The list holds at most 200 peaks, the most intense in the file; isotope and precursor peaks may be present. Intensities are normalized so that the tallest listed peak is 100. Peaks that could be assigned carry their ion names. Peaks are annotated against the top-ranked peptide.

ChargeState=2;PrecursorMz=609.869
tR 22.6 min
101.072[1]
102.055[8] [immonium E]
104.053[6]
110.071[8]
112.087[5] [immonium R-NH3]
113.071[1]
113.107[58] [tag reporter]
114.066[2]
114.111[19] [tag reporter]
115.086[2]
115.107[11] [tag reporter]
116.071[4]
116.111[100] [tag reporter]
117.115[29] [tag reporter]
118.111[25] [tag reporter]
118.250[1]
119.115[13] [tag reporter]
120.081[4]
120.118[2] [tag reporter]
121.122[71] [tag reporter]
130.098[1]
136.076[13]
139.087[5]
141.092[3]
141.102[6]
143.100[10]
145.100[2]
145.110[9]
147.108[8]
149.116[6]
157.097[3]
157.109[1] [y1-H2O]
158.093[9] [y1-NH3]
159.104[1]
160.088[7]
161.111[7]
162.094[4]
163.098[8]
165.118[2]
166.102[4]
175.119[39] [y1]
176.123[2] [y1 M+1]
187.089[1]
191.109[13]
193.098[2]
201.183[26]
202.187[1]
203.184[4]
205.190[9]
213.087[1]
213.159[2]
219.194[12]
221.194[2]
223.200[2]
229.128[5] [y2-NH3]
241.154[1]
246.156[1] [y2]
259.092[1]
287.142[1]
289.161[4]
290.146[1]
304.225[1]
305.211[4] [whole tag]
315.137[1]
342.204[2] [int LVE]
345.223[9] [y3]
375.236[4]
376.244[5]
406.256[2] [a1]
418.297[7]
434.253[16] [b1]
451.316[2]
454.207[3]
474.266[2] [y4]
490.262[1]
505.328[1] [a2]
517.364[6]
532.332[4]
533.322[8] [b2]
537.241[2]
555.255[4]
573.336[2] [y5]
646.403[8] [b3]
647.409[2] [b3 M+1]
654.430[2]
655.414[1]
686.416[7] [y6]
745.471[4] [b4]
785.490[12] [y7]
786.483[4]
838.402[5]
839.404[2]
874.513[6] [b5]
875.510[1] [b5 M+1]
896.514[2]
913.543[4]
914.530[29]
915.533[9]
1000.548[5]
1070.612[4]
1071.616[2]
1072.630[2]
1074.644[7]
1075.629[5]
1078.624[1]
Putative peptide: (+304.21)-EVLVEVAR
Estimated probability: 0.99
Mods: an iTRAQ 8-plex tag on the N-terminus
Molecular formula: C47[13C]7H95N14[15N]O16
Backbone bonds with an ion: 7 of 7
Organism: Acanthochromis polyacanthus
Measured neutral mass: 1217.723 Da
Residues whose order the peaks leave open: none

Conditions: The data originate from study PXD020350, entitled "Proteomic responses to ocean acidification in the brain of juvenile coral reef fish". Origin (species): Acanthochromis polyacanthus. The sample: material: whole brain; time: juvenile, 5 weeks old; extract: protein, tryptic peptides, SCX fractionated; mixed channels: control and elevated CO2 (short-term, long-term, inter-generational) for sensitive and tolerant parental phenotypes. Peptides were produced with trypsin as the protease. What were the spectra measured on? Q Exactive HF.